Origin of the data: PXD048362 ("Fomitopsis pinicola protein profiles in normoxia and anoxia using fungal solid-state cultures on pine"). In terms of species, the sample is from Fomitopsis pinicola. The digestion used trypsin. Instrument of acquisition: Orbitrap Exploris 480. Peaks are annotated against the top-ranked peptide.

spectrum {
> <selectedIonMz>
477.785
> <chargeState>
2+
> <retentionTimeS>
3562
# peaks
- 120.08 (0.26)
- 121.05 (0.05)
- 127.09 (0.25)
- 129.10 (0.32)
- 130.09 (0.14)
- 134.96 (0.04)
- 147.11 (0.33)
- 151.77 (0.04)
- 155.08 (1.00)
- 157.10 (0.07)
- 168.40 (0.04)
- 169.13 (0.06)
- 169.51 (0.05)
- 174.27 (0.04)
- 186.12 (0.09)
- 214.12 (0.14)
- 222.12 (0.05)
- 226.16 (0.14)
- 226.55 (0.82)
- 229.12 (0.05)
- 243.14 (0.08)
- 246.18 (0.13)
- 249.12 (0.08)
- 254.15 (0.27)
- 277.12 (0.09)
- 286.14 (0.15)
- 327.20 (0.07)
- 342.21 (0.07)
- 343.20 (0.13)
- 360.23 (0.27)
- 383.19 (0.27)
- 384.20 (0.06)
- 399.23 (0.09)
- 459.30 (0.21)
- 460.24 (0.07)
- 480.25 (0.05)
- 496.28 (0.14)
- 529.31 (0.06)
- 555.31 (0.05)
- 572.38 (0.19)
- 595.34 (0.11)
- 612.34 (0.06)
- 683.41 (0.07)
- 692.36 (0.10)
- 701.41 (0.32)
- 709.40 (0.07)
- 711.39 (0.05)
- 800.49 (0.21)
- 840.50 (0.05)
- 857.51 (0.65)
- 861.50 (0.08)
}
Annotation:
  147.11 y1
  246.18 y2
  360.23 y3
  459.30 y4
  572.38 y5
  701.41 y6
  800.49 y7
  857.51 y8
  155.08 b2
  254.15 b3
  383.19 b4
  496.28 b5
  595.34 b6
  709.40 b7
  129.10 y1-H2O
  130.09 y1-NH3
  343.20 y3-NH3
  683.41 y6-H2O
  342.21 y6-H2O(2+)
  692.36 b7-NH3
  127.09 a2
  226.16 a3
  157.10 int(GV)
  186.12 int(VN-CO)
  214.12 int(VN)
  229.12 int(VE)
  243.14 int(EI)
  286.14 int(GVE)
  327.20 int(IVN)
  399.23 int(GVEI)
Rank 1: PGVEIVNVK
Probability correct: 0.99
Formula: C43H75N11O13; Matched intensity: 74%; Backbone bonds with an ion: 8 of 8; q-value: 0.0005; Observed mass: 953.555 Da; Termini: one end was not made by the enzyme; Residues whose order the peaks leave open: none